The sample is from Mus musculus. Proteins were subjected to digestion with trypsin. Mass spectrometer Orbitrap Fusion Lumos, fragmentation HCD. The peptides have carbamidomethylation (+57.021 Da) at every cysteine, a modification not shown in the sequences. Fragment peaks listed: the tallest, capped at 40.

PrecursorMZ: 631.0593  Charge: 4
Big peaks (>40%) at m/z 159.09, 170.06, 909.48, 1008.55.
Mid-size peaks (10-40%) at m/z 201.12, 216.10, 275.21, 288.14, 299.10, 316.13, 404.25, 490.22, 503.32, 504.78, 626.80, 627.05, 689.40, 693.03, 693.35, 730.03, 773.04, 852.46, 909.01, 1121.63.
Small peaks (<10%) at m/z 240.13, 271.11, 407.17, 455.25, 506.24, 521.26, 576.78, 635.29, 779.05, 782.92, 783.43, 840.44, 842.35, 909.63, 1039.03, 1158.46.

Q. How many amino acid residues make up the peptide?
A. The peptide is 20 residues long.

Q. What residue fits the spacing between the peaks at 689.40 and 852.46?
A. The peaks are 163.06 apart, matching tyrosine (Y) with residue mass 163.06.

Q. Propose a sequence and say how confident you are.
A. WEEPYHDGGSK[+114.0429]IVGYWVEKK 0.99

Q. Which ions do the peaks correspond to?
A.
- y7, 909.48
- y8, 1008.55
- Imm-W, 159.09
- precursor-NH3 4+, 626.80
- y5, 689.40
- precursor-NH3 4+ isotope, 627.05
- y17 3+, 693.03
- y6, 852.46
- y4, 503.32
- y2, 275.21
- b2, 316.13
- y9, 1121.63
- y8 2+, 504.78
- a2, 288.14
- y3, 404.25
- y17 2+, 1039.03
- y14 2+, 840.44
- y13 2+ isotope, 783.43
- y19 3+, 779.05
- int. GYW, 407.17
- y13 2+, 782.92
- int. VGYW, 506.24
- b6, 842.35
- y7 2+, 455.25
- b10, 1158.46